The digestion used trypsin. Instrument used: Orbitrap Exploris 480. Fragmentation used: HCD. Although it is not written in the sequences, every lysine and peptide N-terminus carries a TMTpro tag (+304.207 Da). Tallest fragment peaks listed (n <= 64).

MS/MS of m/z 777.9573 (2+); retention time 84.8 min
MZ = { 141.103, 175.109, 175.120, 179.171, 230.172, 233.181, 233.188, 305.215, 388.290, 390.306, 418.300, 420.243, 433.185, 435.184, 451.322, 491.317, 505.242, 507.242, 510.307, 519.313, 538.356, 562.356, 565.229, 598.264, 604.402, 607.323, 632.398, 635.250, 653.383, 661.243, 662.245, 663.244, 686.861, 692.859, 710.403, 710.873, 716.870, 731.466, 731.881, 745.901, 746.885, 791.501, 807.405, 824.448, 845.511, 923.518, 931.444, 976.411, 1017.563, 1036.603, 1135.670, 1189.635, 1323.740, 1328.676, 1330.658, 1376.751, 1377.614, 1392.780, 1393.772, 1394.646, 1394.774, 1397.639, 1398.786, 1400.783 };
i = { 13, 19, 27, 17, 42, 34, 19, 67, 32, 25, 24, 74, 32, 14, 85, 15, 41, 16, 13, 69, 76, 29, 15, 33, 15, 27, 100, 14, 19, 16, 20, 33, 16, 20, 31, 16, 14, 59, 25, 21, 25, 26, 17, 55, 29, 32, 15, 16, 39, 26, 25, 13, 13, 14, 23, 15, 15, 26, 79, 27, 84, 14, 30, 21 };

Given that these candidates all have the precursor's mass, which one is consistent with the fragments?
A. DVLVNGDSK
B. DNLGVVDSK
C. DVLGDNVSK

Choice A (DVLVNGDSK).

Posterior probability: 99%
Ions assigned:
| m/z | ion |
|---|---|
| 451.322 | y1+ |
| 538.356 | y2+ |
| 653.383 | y3+ |
| 710.403 | y4+ |
| 824.448 | y5+ |
| 923.518 | y6+ |
| 1036.603 | y7+ |
| 1135.670 | y8+ |
| 420.243 | b1+ |
| 519.313 | b2+ |
| 632.398 | b3+ |
| 731.466 | b4+ |
| 845.511 | b5+ |
| 1017.563 | b7+ |
| 491.317 | a2+ |
| 604.402 | a3+ |
| 305.215 | cleaved tag |